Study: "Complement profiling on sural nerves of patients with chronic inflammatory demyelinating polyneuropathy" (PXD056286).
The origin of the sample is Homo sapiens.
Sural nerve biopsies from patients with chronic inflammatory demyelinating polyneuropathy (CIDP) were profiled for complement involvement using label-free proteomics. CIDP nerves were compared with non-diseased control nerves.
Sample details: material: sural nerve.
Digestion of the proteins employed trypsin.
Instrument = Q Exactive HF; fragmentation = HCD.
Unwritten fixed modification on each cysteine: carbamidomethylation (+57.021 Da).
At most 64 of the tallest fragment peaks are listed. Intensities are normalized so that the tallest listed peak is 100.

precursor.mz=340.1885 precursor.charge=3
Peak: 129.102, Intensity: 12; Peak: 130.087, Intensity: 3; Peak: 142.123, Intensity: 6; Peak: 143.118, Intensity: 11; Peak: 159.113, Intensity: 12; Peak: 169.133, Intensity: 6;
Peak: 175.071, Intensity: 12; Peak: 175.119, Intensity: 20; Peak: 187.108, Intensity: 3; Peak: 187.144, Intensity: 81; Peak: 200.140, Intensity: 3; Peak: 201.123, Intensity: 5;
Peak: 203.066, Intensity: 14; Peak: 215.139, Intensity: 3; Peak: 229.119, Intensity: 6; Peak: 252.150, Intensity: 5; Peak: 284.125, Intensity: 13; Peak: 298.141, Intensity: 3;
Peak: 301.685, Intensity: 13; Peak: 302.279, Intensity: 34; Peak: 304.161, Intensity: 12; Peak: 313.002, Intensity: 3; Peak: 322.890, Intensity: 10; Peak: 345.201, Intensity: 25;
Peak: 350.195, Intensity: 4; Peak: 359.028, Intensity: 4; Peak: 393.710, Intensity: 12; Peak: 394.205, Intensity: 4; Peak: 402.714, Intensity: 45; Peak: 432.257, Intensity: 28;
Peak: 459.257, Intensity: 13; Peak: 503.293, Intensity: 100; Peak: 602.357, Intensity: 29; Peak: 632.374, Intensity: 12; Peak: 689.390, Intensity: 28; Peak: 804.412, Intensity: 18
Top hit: TLDSVAKER
Certainty: very high, 99%
Elemental formula: C42H75N13O16; Theoretical neutral mass: 1017.5455 Da; Backbone bonds with an ion: 8 of 8; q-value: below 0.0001; Protein match: Prelamin-A/C (LMNA, P02545); Residues: 91-99; Precursor neutral mass: 1017.544 Da
Matched peaks:
175.119 → y1
304.161 → y2
432.257 → y3
503.293 → y4
252.150 → y4(2+)
602.357 → y5
301.685 → y5(2+)
689.390 → y6
345.201 → y6(2+)
804.412 → y7
402.714 → y7(2+)
459.257 → y8(2+)
215.139 → b2
393.710 → y7-H2O(2+)
394.205 → y7-NH3(2+)
187.144 → a2
159.113 → SV-CO internal
175.071 → DS-CO internal
187.108 → SV internal
200.140 → AK internal
201.123 → LD-CO internal
203.066 → DS internal
229.119 → LD internal